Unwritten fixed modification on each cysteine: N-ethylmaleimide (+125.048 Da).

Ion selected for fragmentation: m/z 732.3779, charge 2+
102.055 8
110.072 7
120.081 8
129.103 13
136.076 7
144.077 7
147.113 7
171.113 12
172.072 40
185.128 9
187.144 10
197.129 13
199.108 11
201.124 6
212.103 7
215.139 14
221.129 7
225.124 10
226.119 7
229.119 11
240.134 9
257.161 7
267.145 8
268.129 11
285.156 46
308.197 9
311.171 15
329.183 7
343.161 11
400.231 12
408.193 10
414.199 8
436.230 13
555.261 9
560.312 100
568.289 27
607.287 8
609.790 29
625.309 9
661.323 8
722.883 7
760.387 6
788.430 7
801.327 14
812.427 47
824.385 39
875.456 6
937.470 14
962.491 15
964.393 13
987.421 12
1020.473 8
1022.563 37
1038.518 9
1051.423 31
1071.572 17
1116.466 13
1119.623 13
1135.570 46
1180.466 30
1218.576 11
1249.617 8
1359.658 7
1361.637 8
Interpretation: LTNPTIYDM(ox)TIR(+10) 99%
Chemical formula: C57[13C]6H104N12[15N]4O21S
Monoisotopic mass: 1462.7365 Da
Error: +3.2 ppm
Share of listed intensity explained: 27%
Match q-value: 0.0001
Protein's organism: Drosophila melanogaster
Residues the ladder does not order: L1-T2, D8-I11
Fragment ions: 136.076 -> immonium Y | 185.128 -> y1 | 187.144 -> a2 | 197.129 -> b2-H2O | 215.139 -> b2 | 311.171 -> b3-H2O | 329.183 -> b3 | 414.199 -> int(TNPT) | 568.289 -> y9^2 | 625.309 -> y10^2 | 661.323 -> y5 | 760.387 -> y6-CH4SO | 824.385 -> y6 | 937.470 -> y7 | 1038.518 -> y8 | 1071.572 -> y9-CH4SO | 1135.570 -> y9 | 1249.617 -> y10

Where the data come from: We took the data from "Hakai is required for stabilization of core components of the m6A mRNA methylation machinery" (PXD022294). The sample was taken from Drosophila melanogaster. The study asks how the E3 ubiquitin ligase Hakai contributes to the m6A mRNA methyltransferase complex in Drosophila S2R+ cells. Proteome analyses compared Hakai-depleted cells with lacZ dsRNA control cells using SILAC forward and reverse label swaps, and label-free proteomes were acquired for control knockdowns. S2R+ cells depleted by dsRNA over 6 days, MG132 for 6 h before RIPA lysis; SILAC heavy/light lysates mixed 1:1, in-gel trypsin digestion, C18 StageTips; LC-MS/MS on Q Exactive Plus, MaxQuant quantification. The sample: strain: S2R+; material: cells; silac mix: Hakai knockdown (heavy) vs lacZ control knockdown (light), forward. The proteins underwent trypsin digestion. Fragmentation was carried out by HCD, with Q Exactive Plus as the instrument.